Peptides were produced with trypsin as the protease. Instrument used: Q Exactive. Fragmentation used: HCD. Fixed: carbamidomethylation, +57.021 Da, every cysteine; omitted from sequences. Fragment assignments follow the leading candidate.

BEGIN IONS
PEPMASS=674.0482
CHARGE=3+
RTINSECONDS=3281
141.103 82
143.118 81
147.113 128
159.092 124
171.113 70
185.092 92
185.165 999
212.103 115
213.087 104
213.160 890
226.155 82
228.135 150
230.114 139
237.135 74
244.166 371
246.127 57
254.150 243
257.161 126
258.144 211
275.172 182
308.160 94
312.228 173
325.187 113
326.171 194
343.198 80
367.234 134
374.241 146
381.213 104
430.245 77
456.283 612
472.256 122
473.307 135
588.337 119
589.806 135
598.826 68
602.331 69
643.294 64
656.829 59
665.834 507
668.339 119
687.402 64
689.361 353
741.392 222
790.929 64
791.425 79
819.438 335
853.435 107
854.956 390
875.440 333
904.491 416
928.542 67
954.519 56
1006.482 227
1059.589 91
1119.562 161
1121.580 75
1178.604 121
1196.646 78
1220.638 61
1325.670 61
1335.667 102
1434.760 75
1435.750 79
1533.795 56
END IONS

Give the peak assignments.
[(143.118, "internal VA-CO"), (147.113, "y1"), (171.113, "internal VA"), (185.165, "a2"), (213.160, "b2"), (228.135, "internal VQ"), (257.161, "y2-H2O"), (258.144, "y2-NH3"), (275.172, "y2"), (312.228, "b3"), (374.241, "y3"), (456.283, "y4-NH3"), (472.256, "internal MQLV"), (473.307, "y4"), (588.337, "y5"), (598.826, "y10^2+"), (687.402, "y6"), (741.392, "y13^2+"), (790.929, "y14^2+"), (791.425, "y14^2+ 13C"), (819.438, "y15^2+"), (854.956, "y16^2+"), (904.491, "y17^2+"), (928.542, "y8"), (1059.589, "y9"), (1196.646, "y10"), (1220.638, "b12")]

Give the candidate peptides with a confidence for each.
IVVAGVGVEHMQLVDVVQK (confidence 0.99)

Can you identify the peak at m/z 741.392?
Ion: y13^2+. m/z: 741.392. Corresponds to the last 13 residues (GVEHMQLVDVVQK), charge 2+.